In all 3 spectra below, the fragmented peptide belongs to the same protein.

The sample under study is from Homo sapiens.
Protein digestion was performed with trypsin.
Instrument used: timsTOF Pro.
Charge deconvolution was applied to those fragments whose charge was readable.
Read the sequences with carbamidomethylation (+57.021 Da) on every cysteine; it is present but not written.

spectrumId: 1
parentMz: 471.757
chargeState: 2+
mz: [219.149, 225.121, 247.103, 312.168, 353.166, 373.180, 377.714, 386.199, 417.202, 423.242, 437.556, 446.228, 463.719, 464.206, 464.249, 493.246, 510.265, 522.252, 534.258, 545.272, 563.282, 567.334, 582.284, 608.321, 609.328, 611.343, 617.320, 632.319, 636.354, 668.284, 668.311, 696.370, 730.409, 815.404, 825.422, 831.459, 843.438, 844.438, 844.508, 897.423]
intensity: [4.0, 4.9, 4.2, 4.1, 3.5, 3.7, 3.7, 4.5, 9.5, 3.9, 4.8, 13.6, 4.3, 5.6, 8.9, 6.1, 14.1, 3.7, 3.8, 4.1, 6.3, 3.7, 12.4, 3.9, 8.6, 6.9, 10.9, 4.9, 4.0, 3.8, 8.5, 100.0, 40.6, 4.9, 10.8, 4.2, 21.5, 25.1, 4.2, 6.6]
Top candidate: VFSVSTFR [0.99]
Annotation: 423.242 y3 | 510.265 y4 | 609.328 y5 | 696.370 y6 | 843.438 y7 | 493.246 y4-NH3 | 825.422 y7-H2O | 219.149 a2

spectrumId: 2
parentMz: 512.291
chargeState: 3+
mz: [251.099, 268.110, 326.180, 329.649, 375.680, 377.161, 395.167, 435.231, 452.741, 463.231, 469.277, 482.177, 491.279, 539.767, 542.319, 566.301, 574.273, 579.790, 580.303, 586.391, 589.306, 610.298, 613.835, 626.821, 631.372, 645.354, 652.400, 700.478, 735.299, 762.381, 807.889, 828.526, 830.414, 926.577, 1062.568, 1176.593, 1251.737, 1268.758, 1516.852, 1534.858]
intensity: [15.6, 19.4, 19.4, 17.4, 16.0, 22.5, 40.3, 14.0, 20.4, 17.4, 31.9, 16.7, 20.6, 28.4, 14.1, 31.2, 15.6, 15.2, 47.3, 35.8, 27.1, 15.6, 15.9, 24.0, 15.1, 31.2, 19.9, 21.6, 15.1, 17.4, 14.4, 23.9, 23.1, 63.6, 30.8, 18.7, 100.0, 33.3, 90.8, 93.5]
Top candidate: EHQSKPEILNLVK [0.99]
Annotation: 586.391 y5 | 828.526 y7 | 1268.758 y11 | 469.277 y12+++ | 395.167 b3 | 610.298 b5 | 1062.568 b9 | 1176.593 b10 | 645.354 b11++ | 1251.737 y11-NH3 | 377.161 b3-H2O | 579.790 b10-H2O++ | 1534.858 prec

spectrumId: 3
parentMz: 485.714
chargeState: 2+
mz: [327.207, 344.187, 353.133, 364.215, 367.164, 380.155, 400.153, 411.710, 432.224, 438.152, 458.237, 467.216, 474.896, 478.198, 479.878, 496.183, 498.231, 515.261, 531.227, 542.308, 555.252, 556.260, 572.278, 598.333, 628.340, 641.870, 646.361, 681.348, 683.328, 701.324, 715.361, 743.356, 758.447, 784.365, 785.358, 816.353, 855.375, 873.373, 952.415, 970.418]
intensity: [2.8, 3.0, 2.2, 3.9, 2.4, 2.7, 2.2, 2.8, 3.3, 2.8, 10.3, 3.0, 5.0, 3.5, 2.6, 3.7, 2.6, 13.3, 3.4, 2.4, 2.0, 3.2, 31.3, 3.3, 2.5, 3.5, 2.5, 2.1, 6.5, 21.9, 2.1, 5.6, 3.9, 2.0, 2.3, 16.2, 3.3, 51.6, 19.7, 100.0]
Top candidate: PGDEGGPGER [0.99]
Annotation: 458.237 y4 | 515.261 y5 | 572.278 y6 | 701.324 y7 | 816.353 y8 | 873.373 y9 | 498.231 y5-NH3 | 555.252 y6-NH3 | 855.375 y9-H2O

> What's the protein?
Collagen alpha-3(VI) chain (COL6A3, P12111).